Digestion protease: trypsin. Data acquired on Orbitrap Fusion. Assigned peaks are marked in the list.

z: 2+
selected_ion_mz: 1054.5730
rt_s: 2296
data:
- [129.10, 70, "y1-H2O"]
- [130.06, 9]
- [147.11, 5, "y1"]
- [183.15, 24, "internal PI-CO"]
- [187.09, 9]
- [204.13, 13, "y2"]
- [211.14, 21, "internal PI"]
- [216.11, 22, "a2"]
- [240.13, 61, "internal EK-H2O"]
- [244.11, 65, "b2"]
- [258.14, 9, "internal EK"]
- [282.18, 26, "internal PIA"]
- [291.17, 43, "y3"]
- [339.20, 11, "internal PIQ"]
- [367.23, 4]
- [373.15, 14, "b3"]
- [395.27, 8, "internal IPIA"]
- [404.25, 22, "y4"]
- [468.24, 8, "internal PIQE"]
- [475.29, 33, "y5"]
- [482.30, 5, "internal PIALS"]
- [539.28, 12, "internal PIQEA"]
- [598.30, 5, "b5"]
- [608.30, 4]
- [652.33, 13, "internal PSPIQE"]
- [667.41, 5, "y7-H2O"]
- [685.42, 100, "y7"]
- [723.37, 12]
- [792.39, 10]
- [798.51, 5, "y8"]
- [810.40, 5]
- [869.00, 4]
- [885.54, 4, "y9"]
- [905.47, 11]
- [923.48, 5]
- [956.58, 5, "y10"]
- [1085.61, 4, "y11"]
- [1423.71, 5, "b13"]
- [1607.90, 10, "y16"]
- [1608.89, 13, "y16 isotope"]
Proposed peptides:
* GWEKPSPIQEASIPIALSGK (99%)
Modified residues: none | Molecular formula: C96H154N24O29 | Precursor error: +0.0 ppm | Explained intensity: 90% | Measured neutral mass: 2107.131 Da | Residues the ladder does not order: G1-W2, S6-Q9, P14-I15